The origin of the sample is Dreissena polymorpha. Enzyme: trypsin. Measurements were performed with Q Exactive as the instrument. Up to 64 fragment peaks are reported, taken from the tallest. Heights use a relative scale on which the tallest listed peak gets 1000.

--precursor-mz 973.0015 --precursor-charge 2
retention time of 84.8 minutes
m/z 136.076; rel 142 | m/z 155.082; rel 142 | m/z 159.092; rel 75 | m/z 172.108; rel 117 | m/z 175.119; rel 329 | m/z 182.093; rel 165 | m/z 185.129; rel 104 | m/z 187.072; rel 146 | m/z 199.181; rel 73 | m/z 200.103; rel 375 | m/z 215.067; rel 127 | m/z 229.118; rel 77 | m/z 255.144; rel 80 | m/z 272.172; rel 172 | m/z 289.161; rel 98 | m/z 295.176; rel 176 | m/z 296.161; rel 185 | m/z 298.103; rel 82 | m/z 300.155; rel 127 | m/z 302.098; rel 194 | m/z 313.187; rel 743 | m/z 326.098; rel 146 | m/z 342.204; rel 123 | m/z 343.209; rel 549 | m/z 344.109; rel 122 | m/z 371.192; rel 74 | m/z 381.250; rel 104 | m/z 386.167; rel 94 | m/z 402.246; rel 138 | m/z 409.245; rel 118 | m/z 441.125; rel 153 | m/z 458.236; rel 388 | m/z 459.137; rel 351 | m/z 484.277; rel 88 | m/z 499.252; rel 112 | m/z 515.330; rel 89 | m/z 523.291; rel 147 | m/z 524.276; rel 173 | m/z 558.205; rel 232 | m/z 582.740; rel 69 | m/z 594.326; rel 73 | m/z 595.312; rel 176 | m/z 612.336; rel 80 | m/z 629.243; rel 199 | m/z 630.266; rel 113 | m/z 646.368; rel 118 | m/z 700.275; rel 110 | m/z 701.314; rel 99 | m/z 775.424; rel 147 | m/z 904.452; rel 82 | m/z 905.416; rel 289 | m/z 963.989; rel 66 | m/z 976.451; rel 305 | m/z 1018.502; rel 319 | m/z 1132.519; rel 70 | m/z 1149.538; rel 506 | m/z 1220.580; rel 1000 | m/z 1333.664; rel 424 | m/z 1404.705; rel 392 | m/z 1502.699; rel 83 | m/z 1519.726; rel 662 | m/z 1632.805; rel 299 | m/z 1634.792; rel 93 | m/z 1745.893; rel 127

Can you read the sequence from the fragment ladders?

The precursor, m/z 973.0015 with charge state 2+, has neutral mass 1943.988 Da.

The y ions, taken from the C-terminus, build up from water plus a proton (19.018):
y1 175.119: +156.101 = R
y2 289.161: +114.042 = N
y3 402.246: +113.085 = L/I
y4 515.330: +113.084 = L/I
y5 646.368: +131.038 = M
y7 904.452: +258.084 = maybe E + E
y8 1018.502: +114.050 = N
y9 1149.538: +131.036 = M
y10 1220.580: +71.042 = A
y11 1333.664: +113.084 = L/I
y12 1404.705: +71.041 = A
y13 1519.726: +115.021 = D
y14 1632.805: +113.079 = L/I
y15 1745.893: +113.088 = L/I
Final y -> MH+: 199.10 = a gap (could be A + Q, in either order)

b series, N-terminal residue first, counted from a proton (1.007):
b2 200.103: +199.096 = a gap (could be A + Q, in either order)
b3 313.187: +113.084 = L/I
b ion 612.336: +299.149 = a gap (could be L/I + W, in either order)

What the steps support is [199.096]LLDALAMN[258.084]MLLNR; they leave the rest open. Any L could be I.

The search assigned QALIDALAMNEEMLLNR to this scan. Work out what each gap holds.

Gap 199.096 -> QA (199.096)
Gap 258.084 -> EE (258.085)
The whole peptide comes to 1943.981 Da, against 1943.988 measured.

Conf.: 0.99
Peak annotations:
172.108,a2
175.119,y1
182.093,b2-H2O
185.129,int(AL)
187.072,int(DA)
200.103,b2
229.118,int(ID)
289.161,y2
295.176,b3-H2O
296.161,b3-NH3
300.155,int(IDA)
313.187,b3
342.204,int(LID)
371.192,int(DALA)
402.246,y3
409.245,b4-NH3
515.330,y4
523.291,b5-H2O
524.276,b5-NH3
594.326,b6-H2O
595.312,b6-NH3
612.336,b6
646.368,y5
904.452,y7
963.989,parent-H2O^2
1018.502,y8
1132.519,y9-NH3
1149.538,y9
1220.580,y10
1333.664,y11
1404.705,y12
1502.699,y13-NH3
1519.726,y13
1632.805,y14
1745.893,y15